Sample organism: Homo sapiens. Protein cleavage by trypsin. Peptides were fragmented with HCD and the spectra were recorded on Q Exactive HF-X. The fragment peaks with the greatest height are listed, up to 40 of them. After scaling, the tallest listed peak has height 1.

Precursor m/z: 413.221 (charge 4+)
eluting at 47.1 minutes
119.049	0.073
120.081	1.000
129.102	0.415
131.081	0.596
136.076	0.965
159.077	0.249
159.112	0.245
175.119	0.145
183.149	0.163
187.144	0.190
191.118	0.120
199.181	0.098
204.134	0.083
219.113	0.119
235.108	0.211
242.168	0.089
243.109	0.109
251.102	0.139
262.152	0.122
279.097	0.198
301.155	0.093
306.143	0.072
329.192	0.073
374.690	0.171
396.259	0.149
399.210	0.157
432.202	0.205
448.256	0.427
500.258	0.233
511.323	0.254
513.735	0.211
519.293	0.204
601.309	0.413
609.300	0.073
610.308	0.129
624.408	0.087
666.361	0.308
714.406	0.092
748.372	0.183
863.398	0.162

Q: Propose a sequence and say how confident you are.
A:
#1 SVKVPIYDFTTHSR (0.99)

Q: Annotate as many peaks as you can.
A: 120.081 -> imm(F), 136.076 -> imm(Y), 159.112 -> a2, 175.119 -> y1, 251.102 -> YD-28 internal, 262.152 -> y2, 279.097 -> YD internal, 301.155 -> y5^2+, 374.690 -> y6^2+, 396.259 -> b4-18, 399.210 -> y3, 432.202 -> y7^2+, 500.258 -> y4, 511.323 -> b5, 513.735 -> y8^2+, 601.309 -> y5, 624.408 -> b6, 748.372 -> y6, 863.398 -> y7

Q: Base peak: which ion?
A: mz=120.081; ion=imm(F); description=the immonium ion of phenylalanine

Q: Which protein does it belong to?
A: Uridine-cytidine kinase-like 1 (UCKL1, Q9NWZ5), residues 177 to 190.

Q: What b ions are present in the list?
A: b5 and b6.